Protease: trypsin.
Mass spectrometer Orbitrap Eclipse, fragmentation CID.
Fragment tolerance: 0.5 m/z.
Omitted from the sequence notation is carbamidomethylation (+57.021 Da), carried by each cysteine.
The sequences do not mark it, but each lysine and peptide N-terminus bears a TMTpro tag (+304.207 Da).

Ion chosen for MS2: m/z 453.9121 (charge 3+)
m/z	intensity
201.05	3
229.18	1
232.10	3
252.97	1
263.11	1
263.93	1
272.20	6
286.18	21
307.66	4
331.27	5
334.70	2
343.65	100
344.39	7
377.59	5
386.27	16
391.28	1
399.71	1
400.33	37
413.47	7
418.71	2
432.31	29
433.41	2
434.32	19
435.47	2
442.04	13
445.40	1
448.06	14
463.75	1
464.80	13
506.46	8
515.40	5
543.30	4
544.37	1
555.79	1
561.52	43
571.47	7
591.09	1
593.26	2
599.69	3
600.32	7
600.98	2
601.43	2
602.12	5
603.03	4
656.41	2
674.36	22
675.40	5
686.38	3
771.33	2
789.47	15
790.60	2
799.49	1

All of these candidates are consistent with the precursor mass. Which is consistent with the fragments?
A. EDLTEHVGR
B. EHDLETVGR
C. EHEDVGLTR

Choice B (EHDLETVGR). Compare the matched b and y ions: 6 for A, 17 for B and 6 for C.

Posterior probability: 0.99
Peak identities: y2 232.10 | b2++ 286.18 | y3 331.27 | b3++ 343.65 | y7-H2O++ 386.27 | b4++ 400.33 | y4 432.31 | y4 isotope 433.41 | b1 434.32 | b1 isotope 435.47 | precursor-H2O+++ 448.06 | b5++ 464.80 | b6++ 515.40 | y5 561.52 | b2 571.47 | y6 674.36 | y6 isotope 675.40 | b3 686.38 | y7 789.47 | y7 isotope 790.60 | b4 799.49